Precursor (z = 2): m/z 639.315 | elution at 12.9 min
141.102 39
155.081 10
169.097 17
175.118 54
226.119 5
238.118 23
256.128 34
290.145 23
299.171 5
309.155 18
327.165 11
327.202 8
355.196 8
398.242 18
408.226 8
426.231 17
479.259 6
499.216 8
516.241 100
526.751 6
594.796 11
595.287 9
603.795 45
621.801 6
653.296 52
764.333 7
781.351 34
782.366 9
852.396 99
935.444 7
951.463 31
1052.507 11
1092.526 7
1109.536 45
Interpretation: APGTVAQHPEDR
Confidence: very strong
Next best: none close
Modifications: none
Monoisotopic mass: 1276.6160 Da
Matched intensity: 95%
Cleavages seen: 10 of 11
Observed mass: 1276.615 Da
Peptide ends: one end was not made by the enzyme
Order not shown by the fragments: P9-E10
Assigned peaks: y1 (175.118), y2 (290.145), y4 (516.241), y5 (653.296), y6 (781.351), y7 (852.396), y8 (951.463), y9 (1052.507), y9 2+ (526.751), y10 (1109.536), y11 2+ (603.795), b2 (169.097), b3 (226.119), b4 (327.165), b5 (426.231), y4-NH3 (499.216), y6-NH3 (764.333), y11-H2O 2+ (594.796), y11-NH3 2+ (595.287), b4-H2O (309.155), b5-H2O (408.226), b6-H2O (479.259), a2 (141.102), a4 (299.171), a5 (398.242), int(PG) (155.081), int(PGT-H2O) (238.118), int(PGT) (256.128), int(PGTV) (355.196)

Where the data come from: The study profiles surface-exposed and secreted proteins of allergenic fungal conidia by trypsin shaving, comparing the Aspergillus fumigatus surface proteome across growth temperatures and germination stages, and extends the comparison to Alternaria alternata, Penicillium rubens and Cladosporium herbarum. Live conidia washed in ammonium bicarbonate, shaved with trypsin for 5 min, filtered and dried; secreted proteins purified by C4 SPE and digested. Nano-RSLC C18 reversed-phase, Q Exactive Plus/HF, positive mode, Top10 DDA with HCD. The sample: material: resting conidia. Digestion protease: trypsin.